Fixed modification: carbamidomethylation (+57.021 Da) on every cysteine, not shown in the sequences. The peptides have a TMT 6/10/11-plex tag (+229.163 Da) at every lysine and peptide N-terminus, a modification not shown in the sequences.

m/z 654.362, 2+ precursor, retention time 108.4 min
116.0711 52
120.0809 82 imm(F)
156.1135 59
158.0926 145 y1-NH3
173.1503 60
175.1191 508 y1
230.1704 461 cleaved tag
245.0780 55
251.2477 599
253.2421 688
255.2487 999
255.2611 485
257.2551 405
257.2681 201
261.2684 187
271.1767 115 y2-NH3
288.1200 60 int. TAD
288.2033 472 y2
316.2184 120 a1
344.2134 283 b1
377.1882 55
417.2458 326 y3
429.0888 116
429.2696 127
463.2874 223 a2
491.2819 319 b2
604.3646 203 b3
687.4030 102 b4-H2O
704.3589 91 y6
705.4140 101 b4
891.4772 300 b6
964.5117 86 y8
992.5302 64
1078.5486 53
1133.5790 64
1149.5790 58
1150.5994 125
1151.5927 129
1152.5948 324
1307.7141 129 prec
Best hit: NFITADELR
Confidence: very high, 99%
Matched intensity: 46%; Bonds covered: 7 of 8; From protein: Actinin alpha 4 (A0A3Q2DD20); Protein positions: 847-855; Taxon: Cyprinodon variegatus

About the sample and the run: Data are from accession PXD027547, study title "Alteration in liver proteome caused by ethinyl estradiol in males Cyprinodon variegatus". Material from Cyprinodon variegatus was analysed. For digestion, trypsin was used. Instrument of acquisition: LTQ Orbitrap Elite.